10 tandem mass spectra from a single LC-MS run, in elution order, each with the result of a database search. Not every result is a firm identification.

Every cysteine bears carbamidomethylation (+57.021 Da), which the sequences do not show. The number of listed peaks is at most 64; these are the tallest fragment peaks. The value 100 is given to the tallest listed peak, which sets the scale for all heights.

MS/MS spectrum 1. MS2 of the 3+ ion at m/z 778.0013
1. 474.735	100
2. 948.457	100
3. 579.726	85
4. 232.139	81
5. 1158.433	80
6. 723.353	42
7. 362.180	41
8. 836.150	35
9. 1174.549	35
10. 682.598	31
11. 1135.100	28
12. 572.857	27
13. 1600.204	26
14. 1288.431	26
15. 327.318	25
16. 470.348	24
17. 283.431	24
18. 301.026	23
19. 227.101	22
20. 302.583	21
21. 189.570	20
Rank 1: MDDTRTDHADPEPGAPHAADGR (prob. 0.60)
Peak labels: y(2) 232.139; y(7) 723.353; y(7)++ 362.180; y(10) 948.457; y(10)++ 474.735; y(12) 1174.549; b(10) 1158.433; b(10)++ 579.726; PE internal 227.101

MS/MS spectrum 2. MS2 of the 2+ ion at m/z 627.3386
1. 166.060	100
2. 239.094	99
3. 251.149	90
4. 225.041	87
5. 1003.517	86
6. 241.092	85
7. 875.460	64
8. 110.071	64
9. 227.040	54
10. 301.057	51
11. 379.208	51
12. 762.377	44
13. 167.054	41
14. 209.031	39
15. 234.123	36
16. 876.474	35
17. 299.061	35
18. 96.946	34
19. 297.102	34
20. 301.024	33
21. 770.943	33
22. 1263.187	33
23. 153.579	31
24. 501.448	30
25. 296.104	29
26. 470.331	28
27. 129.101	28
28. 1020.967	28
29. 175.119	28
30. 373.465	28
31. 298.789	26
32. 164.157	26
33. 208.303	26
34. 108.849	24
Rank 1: IHQLAAQYPGR (prob. 0.90)
Peak labels: y(1) 175.119; y(7) 762.377; y(8) 875.460; y(9) 1003.517; b(2) 251.149; b(3) 379.208; immonium H 110.071

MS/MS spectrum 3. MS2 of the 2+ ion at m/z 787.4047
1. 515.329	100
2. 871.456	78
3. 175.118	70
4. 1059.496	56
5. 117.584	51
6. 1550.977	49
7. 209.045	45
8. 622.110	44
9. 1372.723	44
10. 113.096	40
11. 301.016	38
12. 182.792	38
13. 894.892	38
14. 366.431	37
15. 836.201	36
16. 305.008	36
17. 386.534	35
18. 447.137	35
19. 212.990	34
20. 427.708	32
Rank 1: TNTMVRPGSDAAVVR (prob. 0.60)
Peak labels: y(1) 175.118; y(5) 515.329; y(9) 871.456; b(10) 1059.496

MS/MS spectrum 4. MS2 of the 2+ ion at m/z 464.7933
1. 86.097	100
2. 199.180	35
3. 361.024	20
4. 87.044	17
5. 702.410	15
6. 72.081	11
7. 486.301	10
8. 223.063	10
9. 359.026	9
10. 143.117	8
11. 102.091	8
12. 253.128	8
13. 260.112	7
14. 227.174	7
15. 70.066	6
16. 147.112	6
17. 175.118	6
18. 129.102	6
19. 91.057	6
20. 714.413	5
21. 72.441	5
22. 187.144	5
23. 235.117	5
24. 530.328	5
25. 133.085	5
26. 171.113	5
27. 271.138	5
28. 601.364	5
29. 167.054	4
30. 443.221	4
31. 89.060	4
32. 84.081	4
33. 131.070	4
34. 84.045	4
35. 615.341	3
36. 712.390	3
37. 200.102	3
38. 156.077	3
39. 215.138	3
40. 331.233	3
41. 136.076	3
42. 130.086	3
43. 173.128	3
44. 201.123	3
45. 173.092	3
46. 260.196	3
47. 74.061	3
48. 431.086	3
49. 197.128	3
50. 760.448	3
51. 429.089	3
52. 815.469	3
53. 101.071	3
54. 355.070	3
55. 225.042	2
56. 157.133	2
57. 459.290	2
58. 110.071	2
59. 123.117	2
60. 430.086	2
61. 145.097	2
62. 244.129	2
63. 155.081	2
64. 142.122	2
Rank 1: LLTAAQALK (prob. 0.99)
Peak labels: y(1) 147.112; y(2) 260.196; y(3) 331.233; y(4) 459.290; y(5) 530.328; y(6) 601.364; y(7) 702.410; b(2) 227.174; y(1)-H2O 129.102; y(1)-NH3 130.086; a(2) 199.180; TA-CO internal 145.097; TA-H2O internal 155.081; TA internal 173.092; LT-CO internal 187.144; LT-H2O internal 197.128; AQ internal 200.102; LT internal 215.138; TAA internal 244.129; AAQ internal 271.138; immonium T 74.061; immonium Q-NH3 84.045; immonium K-NH3 84.081; immonium L/I 86.097; immonium Q 101.071

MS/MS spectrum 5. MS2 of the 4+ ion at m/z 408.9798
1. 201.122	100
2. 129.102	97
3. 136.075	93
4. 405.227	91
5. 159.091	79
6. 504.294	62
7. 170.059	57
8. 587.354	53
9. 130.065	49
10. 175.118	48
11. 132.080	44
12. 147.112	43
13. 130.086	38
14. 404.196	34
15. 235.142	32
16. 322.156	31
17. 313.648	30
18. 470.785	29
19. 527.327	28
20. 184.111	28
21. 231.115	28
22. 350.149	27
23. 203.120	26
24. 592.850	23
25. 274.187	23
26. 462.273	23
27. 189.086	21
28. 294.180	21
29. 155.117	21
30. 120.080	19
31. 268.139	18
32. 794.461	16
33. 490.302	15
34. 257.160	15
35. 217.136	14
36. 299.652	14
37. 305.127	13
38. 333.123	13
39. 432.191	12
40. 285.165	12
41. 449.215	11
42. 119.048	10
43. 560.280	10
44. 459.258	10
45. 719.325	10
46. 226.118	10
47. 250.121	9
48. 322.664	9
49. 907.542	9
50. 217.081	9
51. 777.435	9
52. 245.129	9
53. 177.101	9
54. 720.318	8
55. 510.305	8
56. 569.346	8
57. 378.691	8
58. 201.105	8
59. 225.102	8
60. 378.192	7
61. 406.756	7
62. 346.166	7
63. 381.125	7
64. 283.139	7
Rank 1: WYVMIQRPLGNKK (prob. 0.99)
Peak labels: y(1) 147.112; y(7)++ 406.756; y(8)++ 470.785; y(9)++ 527.327; y(10)++ 592.850; b(2) 350.149; b(3) 449.215; y(1)-H2O 129.102; y(1)-NH3 130.086; y(8)-NH3++ 462.273; a(2) 322.156; immonium Y 136.075; immonium W 159.091

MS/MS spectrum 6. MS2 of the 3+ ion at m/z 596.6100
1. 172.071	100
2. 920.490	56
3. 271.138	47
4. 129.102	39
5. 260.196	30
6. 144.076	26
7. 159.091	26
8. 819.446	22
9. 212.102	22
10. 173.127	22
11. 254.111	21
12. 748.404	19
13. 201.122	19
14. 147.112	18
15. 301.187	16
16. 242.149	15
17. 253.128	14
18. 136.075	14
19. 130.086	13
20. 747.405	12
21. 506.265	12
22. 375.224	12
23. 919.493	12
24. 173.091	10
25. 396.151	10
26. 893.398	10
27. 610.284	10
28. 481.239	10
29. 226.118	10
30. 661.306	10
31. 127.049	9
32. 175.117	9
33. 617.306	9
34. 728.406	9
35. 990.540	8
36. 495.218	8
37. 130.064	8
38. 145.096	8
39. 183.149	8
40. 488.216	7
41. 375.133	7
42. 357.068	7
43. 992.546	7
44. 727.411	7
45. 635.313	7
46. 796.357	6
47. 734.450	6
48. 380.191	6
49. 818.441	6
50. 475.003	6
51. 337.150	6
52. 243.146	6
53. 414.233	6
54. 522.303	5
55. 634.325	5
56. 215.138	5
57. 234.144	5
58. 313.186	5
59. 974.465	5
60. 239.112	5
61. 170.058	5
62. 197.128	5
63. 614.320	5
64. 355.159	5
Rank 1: LEHTPEGEVWVEEHP (prob. 0.90)
Peak labels: y(2) 253.128; y(5) 610.284; y(6) 796.357; b(3) 380.191; b(4) 481.239; b(8) 893.398; b(9)-H2O 974.465; a(2) 215.138; immonium W 159.091
Likely also present: NGVTALQMDIK (2+), giving y(1) 147.112; b(2) 172.071; y(2) 260.196; b(3) 271.138; y(3) 375.224; y(4) 506.265; y(5) 634.325; y(6) 747.405; y(7) 818.441; y(8) 919.493

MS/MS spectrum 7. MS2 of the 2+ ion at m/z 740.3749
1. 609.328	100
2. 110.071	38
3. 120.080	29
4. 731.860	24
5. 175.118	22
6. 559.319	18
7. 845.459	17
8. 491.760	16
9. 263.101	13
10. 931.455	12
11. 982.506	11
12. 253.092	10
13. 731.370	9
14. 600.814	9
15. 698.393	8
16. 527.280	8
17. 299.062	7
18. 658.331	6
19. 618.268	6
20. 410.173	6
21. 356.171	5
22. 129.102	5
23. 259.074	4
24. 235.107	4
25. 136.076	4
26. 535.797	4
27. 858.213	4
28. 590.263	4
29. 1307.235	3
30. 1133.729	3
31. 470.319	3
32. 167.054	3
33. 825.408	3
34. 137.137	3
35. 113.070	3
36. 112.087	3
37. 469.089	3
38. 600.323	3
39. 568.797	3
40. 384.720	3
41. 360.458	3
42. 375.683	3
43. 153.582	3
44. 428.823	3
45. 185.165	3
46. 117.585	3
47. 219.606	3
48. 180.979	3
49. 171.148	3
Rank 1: FDFAHFRPLSSR (prob. 0.90)
Peak labels: y(1) 175.118; y(5) 559.319; y(9)++ 535.797; y(10)++ 609.328; b(2) 263.101; b(3) 410.173; b(5) 618.268; y(6)-NH3 698.393; y(7)-NH3 845.459; y(8)-NH3 982.506; y(8)-NH3++ 491.760; y(9)-NH3++ 527.280; y(10)-H2O++ 600.323; y(10)-NH3++ 600.814; y(11)-NH3++ 658.331; a(2) 235.107; precursor-H2O++ 731.370; precursor-NH3++ 731.860; FAH internal 356.171; immonium H 110.071; immonium R-NH3 112.087; immonium F 120.080

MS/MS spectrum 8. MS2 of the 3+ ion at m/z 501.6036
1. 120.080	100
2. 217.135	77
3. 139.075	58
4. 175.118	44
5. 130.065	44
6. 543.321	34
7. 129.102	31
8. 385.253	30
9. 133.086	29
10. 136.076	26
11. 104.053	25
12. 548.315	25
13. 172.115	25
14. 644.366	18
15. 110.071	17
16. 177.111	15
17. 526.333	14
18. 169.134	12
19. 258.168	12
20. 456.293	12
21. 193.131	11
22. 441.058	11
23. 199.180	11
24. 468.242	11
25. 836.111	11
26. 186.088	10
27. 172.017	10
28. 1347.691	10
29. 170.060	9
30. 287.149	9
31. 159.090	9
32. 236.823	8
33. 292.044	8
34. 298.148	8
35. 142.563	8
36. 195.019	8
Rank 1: MIPPVSSFTSAPLR (prob. 0.90)
Peak labels: y(1) 175.118; y(3) 385.253; y(3)++ 193.131; y(4) 456.293; y(5) 543.321; y(6) 644.366; a(2) 217.135; PPVSS internal 468.242; immonium M 104.053; immonium F 120.080

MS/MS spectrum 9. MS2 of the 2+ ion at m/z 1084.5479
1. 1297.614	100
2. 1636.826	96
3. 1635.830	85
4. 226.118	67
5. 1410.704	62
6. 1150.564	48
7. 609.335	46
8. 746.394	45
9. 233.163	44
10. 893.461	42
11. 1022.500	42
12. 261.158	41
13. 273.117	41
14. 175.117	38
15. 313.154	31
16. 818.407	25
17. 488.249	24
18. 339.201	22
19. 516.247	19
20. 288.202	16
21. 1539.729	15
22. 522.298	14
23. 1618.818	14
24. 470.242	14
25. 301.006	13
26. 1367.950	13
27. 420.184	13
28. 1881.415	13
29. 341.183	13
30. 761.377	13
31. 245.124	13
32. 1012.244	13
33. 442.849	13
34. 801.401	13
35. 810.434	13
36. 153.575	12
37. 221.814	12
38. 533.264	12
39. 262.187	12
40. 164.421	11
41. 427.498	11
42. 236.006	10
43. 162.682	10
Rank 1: FLTGNPQLFQEFHSAYLR (prob. 0.99)
Peak labels: y(1) 175.117; y(2) 288.202; y(4) 522.298; y(5) 609.335; y(6) 746.394; y(7) 893.461; y(8) 1022.500; y(9) 1150.564; y(10) 1297.614; y(11) 1410.704; y(13) 1635.830; y(13)++ 818.407; b(2) 261.158; b(5) 533.264; y(12)-NH3++ 761.377; y(13)-NH3 1618.818; b(5)-NH3 516.247; a(2) 233.163; PQ internal 226.118; TGN internal 273.117; PQL internal 339.201; y(13) M+1 1636.826

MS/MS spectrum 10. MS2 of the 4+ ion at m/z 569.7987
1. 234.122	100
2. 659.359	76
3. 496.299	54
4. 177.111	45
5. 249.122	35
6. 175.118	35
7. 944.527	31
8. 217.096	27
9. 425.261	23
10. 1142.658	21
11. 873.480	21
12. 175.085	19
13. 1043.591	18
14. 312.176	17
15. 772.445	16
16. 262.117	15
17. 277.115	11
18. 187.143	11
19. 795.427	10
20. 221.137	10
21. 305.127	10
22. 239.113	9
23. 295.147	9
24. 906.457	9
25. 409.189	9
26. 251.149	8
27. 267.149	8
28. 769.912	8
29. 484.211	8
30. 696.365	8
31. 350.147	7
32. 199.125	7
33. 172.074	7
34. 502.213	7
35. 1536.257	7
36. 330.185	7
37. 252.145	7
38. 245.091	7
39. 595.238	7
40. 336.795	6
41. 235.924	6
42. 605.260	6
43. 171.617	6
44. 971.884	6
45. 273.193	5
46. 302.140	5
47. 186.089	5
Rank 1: NFFETSSAHIVVATLYALHR (prob. 0.99)
Peak labels: y(1) 175.118; y(2) 312.176; y(3) 425.261; y(4) 496.299; y(5) 659.359; y(5)++ 330.185; y(6) 772.445; y(7) 873.480; y(8) 944.527; y(9) 1043.591; y(10) 1142.658; b(2) 262.117; b(3) 409.189; y(2)-NH3 295.147; b(2)-NH3 245.091; b(9)-H2O++ 502.213; a(2) 234.122; FE-CO internal 249.122; HI internal 251.149; FE internal 277.115

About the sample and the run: The sample material stems from Nitrospira moscoviensis. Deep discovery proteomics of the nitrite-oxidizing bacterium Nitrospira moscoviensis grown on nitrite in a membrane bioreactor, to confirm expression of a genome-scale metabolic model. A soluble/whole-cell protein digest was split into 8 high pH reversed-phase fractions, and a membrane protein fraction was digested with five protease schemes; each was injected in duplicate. Experimental condition: run type: fraction series; strain: M-1; genome: NZ_CP011801.1; material: cells; medium: NOB mineral salts medium with nitrite; setting: membrane bioreactor, steady state; extract: soluble protein fraction, high pH reversed-phase fractionated; fraction: high pH fraction 8. Protease used: trypsin. Acquisition was done on Q Exactive.